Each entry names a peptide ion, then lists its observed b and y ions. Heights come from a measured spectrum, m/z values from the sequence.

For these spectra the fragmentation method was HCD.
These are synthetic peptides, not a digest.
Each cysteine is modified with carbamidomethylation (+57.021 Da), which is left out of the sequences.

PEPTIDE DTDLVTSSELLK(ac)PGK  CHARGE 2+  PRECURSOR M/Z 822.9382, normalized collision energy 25
147.113 (50) y1
204.134 (40) y2
217.082 (30) b2
301.187 (1000) y3
332.109 (280) b3
445.193 (330) b4
471.293 (310) y4
544.261 (190) b5
584.377 (70) y5
645.309 (70) b6
697.461 (60) y6
732.341 (20) b7
826.503 (60) y7
913.535 (120) y8
948.416 (40) b9
1000.567 (210) y9
1061.500 (100) b10
1101.615 (720) y10
1174.584 (90) b11
1200.683 (260) y11
1313.767 (20) y12
1344.689 (130) b12

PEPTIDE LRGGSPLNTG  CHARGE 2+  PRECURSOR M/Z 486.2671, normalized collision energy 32
177.087 (440) y2
236.137 (10) b5++
270.192 (40) b2
284.664 (660) b6++
291.130 (50) y3
327.214 (90) b3
384.235 (50) b4
398.227 (50) b8++
448.751 (50) b9++
471.267 (780) b5
501.267 (20) y5
568.320 (70) b6
681.404 (1000) b7
795.447 (760) b8

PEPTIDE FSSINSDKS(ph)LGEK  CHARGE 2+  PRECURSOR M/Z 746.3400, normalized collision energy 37
147.113 (1000) y1
235.108 (560) b2
276.155 (330) y2
322.140 (290) b3
333.177 (730) y3
446.261 (400) y4

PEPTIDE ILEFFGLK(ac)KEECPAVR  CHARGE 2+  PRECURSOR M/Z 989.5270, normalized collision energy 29
175.119 (560) y1
227.175 (480) b2
356.218 (620) b3
442.277 (580) y4
503.286 (90) b4
602.308 (420) y5
664.853 (360) y11++
707.376 (110) b6
731.350 (360) y6
738.387 (630) y12++
811.922 (790) y13++
860.393 (810) y7
876.443 (390) y14++
932.985 (150) y15++
988.488 (1000) y8
1158.594 (840) y9
1271.678 (160) y10
1328.699 (930) y11
1475.767 (310) y12

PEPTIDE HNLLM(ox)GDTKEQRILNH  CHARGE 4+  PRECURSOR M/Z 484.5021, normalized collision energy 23
156.077 (359) y1
239.642 (77) b4++
252.109 (154) b2
313.160 (256) b5++
365.193 (256) b3
380.216 (1000) y9+++
390.727 (590) y6++
437.565 (77) y11+++
455.249 (128) y7++
478.277 (410) b4
486.577 (231) y12+++
496.288 (26) y4
519.296 (103) y8++
524.272 (128) y13+++
555.963 (51) b14+++
561.966 (308) y14+++
569.820 (231) y9++
578.277 (308) b10++
593.977 (564) b15+++
599.981 (615) y15+++
627.333 (77) y10++
655.844 (513) y11++
729.362 (154) y12++
785.904 (77) y13++
797.361 (231) b7

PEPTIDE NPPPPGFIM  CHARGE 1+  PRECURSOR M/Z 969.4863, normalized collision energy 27
212.103 (20) b2
309.156 (80) b3
406.208 (20) b4
560.283 (20) b6
564.285 (70) y5
661.338 (390) y6
707.351 (20) b7
758.391 (1000) y7
820.435 (30) b8
855.443 (300) y8

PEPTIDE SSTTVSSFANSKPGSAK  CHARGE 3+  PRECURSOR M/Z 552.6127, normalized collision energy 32
147.113 (130) y1
175.071 (230) b2
218.150 (20) y2
362.203 (20) y4
377.167 (20) b4
394.717 (50) y8++
430.235 (150) y9++
459.256 (550) y5
503.769 (240) y10++
547.285 (240) y11++
587.351 (90) y6
590.801 (1000) y12++
640.336 (440) y13++
674.383 (170) y7
690.859 (280) y14++
741.383 (130) y15++
788.426 (300) y8
859.463 (270) y9
1006.532 (120) y10
1093.564 (100) y11
1180.596 (170) y12

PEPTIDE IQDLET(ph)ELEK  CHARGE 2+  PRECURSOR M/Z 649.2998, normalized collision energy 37
147.113 (840) y1
242.150 (1000) b2
276.155 (570) y2
357.177 (900) b3
389.239 (800) y3
518.282 (450) y4
699.296 (120) y5
1056.450 (370) y8

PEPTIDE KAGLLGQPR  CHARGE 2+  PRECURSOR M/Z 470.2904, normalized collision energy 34
175.119 (298) y1
200.139 (149) b2
257.161 (45) b3
272.172 (179) y2
342.214 (30) y6++
370.245 (75) b4
400.230 (45) y3
457.252 (552) y4
483.329 (45) b5
570.336 (582) y5
668.409 (30) b7
683.420 (134) y6
740.441 (926) y7
811.478 (1000) y8

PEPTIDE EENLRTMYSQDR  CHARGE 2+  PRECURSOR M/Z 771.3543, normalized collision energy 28
175.119 (1000) y1
642.321 (500) b5
706.833 (500) y11++
1367.590 (500) b11